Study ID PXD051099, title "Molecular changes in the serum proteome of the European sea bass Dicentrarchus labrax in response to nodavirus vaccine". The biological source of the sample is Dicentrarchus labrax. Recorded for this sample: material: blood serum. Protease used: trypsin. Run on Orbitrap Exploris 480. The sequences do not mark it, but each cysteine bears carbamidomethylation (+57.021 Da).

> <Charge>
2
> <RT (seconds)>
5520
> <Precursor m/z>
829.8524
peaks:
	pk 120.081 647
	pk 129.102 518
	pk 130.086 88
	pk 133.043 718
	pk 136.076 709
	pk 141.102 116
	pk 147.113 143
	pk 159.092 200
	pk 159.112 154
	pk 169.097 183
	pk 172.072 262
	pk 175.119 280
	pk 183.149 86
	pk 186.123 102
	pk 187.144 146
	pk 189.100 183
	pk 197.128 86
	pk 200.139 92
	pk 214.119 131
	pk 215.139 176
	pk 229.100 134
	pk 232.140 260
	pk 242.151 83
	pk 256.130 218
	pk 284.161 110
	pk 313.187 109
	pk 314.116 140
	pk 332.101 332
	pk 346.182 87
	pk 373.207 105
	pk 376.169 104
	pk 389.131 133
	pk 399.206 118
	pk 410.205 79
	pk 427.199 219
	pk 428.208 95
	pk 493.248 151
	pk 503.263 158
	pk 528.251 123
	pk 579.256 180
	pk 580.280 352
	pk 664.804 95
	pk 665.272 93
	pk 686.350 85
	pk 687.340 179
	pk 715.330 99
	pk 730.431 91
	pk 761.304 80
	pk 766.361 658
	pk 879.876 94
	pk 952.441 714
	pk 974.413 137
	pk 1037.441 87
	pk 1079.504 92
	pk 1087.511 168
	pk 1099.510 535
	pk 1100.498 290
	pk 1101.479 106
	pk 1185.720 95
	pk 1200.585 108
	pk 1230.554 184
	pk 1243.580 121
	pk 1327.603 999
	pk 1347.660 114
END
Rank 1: GNCPMFWWSFNGR [99%]
Modified residues: only the fixed ones; Chemical formula: C76H99N21O18S2; Mass error: -1.0 ppm; Share of listed intensity explained: 50%; Backbone bonds with an ion: 11 of 12; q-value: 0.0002; Precursor neutral mass: 1657.690 Da
Fragment assignments:
- y10, 1327.603
- immonium C(cam), 133.043
- y7, 952.441
- y6, 766.361
- immonium F, 120.081
- y8, 1099.510
- y5, 580.280
- b3, 332.101
- y1, 175.119
- b2, 172.072
- y2, 232.140
- immonium W, 159.092
- y9, 1230.554
- y4, 493.248
- int PM, 229.100
- int CPM, 389.131
- int PMF, 376.169
- y3, 346.182